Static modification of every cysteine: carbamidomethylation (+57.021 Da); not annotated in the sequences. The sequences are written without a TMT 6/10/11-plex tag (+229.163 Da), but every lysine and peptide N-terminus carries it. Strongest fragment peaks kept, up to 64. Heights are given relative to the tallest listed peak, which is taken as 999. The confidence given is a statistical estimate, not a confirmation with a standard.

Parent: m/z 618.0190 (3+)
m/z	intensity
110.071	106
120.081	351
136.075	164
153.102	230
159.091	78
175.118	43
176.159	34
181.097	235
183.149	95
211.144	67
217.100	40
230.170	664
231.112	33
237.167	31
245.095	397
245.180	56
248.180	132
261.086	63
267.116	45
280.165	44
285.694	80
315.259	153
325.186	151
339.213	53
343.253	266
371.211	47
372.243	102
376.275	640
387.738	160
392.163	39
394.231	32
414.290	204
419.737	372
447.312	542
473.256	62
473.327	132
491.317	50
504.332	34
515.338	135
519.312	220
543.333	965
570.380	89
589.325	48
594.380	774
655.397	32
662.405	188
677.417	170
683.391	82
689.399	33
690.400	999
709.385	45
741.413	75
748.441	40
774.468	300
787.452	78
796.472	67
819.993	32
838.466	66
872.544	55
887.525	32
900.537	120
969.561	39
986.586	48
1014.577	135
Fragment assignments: 376.275 is y1, 447.312 is y2, 594.380 is y3, 741.413 is y4, 371.211 is y4^2, 838.466 is y5, 419.737 is y5^2, 343.253 is b1, 414.290 is b2, 543.333 is b3, 690.400 is b4, 787.452 is b5, 900.537 is b6, 1014.577 is b7, 677.417 is y4-CH4SO, 339.213 is y4-CH4SO^2, 774.468 is y5-CH4SO, 387.738 is y5-CH4SO^2, 315.259 is a1, 515.338 is a3, 662.405 is a4, 872.544 is a6, 986.586 is a7, 183.149 is internal-PL-CO, 211.144 is internal-PL, 217.100 is internal-PM(+15.99)-CO, 245.095 is internal-PM(+15.99), 325.186 is internal-PLN, 392.163 is internal-PM(+15.99)F, 120.081 is imm(F), 230.170 is cleaved tag
Likeliest peptide: IAEFPLNPM(+15.99)FAK
Probability correct: 0.99
Alternative assignments: -
PTMs: oxidation on M9
Calculated monoisotopic mass: 1851.0370 Da
Mass error: -1.0 ppm
Matched intensity: 77%
Cleavages seen: 11 of 11
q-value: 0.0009
Order not fixed by the main ion series: none

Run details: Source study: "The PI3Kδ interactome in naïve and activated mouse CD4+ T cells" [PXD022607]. Sample: Mus musculus. Affinity purification of biotin-tagged PI3K p110δ from primary mouse CD4+ T cells, compared with control purifications from BirA-only mice, identifies the p110δ interactome. Purifications from unstimulated and TCR-stimulated cells were compared, and the interactome of naïve CD4+ T cells was compared with that of IL-2-expanded T cell blasts. Three independent experiments were TMT10plex-labelled and pooled. Sample conditions: material: CD4+ T cell blasts; extract: streptavidin affinity purification; mixed: p110δ-AviTag vs control pull-down, unstimulated vs TCR-stimulated. Digestion protease: trypsin. Recorded with HCD fragmentation (instrument: Q Exactive Plus).